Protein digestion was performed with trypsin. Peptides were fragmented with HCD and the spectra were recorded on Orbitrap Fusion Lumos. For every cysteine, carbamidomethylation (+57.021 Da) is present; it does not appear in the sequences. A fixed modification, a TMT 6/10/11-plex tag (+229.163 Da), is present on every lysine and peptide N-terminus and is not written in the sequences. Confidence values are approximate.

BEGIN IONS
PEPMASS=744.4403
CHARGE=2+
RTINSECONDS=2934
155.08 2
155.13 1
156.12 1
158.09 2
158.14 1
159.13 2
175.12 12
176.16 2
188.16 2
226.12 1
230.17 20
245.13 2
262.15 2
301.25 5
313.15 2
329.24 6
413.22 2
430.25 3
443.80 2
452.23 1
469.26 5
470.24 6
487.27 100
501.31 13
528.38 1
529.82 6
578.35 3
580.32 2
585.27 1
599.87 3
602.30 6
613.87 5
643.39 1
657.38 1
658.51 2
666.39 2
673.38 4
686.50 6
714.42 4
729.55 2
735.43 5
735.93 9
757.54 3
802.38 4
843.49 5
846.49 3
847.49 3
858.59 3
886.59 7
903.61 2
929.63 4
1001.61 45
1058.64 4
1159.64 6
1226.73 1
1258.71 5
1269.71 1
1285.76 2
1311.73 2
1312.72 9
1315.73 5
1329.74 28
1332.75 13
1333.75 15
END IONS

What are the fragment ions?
{"155.08": "int GP", "158.09": "y1-NH3", "175.12": "y1", "226.12": "int GPA", "230.17": "whole tag", "245.13": "y2-NH3", "262.15": "y2", "301.25": "a1", "313.15": "int GPAS", "329.24": "b1", "413.22": "y4-NH3", "430.25": "y4", "469.26": "y5-H2O", "470.24": "y5-NH3", "487.27": "y5", "501.31": "b5++", "529.82": "b6++", "578.35": "b7++", "580.32": "y9++", "585.27": "y6-NH3", "602.30": "y6", "613.87": "b8++", "657.38": "b9++", "658.51": "a2", "673.38": "int KAED", "686.50": "b2", "729.55": "a3", "735.43": "p-H2O++", "735.93": "p-NH3++", "757.54": "b3", "802.38": "y8", "858.59": "a4", "886.59": "b4", "1001.61": "b5", "1058.64": "b6", "1159.64": "y9", "1226.73": "b8"}

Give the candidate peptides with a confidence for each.
VKAEDGPASR (confidence 0.99)

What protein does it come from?
Carbon monoxide dehydrogenase (Dhaf_2798, B8FXA3), residues 78 to 87.

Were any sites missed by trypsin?
Yes: after K2 (1 in all).

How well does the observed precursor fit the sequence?
Theory gives m/z 744.4327; the error is then +10.1 ppm.